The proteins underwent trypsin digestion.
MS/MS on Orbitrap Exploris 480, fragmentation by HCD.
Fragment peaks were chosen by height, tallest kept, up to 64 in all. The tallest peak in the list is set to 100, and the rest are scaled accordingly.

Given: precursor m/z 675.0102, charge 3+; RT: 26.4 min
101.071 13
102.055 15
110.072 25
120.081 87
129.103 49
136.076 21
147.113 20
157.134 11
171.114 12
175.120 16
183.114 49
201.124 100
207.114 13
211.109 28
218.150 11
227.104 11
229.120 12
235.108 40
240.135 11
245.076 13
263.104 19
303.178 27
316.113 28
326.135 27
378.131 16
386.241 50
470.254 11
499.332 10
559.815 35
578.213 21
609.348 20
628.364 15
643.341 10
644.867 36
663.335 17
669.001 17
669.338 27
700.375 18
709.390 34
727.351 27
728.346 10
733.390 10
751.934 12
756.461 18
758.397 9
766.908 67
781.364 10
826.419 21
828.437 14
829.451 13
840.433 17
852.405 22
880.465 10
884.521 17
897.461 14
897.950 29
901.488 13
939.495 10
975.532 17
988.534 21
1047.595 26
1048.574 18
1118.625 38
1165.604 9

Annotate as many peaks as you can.
y1 +K at 147.113 | y2 +A at 218.150 | y4 +PA at 386.241 | y5 +L at 499.332 | y6 +E at 628.364 | y7 +K at 756.461 | y8 +Q at 884.521 | y9 +Y at 1047.595 | y10 +A at 1118.625 | y10++ at 559.815 | y11++ +V at 609.348 | y12++ +A at 644.867 | y13++ +E at 709.390 | y14++ +D at 766.908 | y15++ +F at 840.433 | y16++ +D at 897.950 | b2 +EV at 229.120 | y1-H2O at 129.103 | y13-H2O++ at 700.375 | y14-NH3++ at 758.397 | b2-H2O at 211.109 | b3-H2O at 326.135 | a1 at 102.055 | a2 at 201.124 | prec-H2O+++ at 669.001 | prec-NH3+++ at 669.338 | int. AV at 171.114 | int. AY-CO at 207.114 | int. AY at 235.108 | int. PAA at 240.135 | int. DE at 245.076 | int. DF at 263.104 | int. DEA at 316.113 | int. DFD at 378.131 | immonium Q at 101.071 | immonium F at 120.081 | immonium Y at 136.076

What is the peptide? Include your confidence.
EVDFDEAVAYQKELPAAK
Match confidence: 99%

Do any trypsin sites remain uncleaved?
1 found, after K12.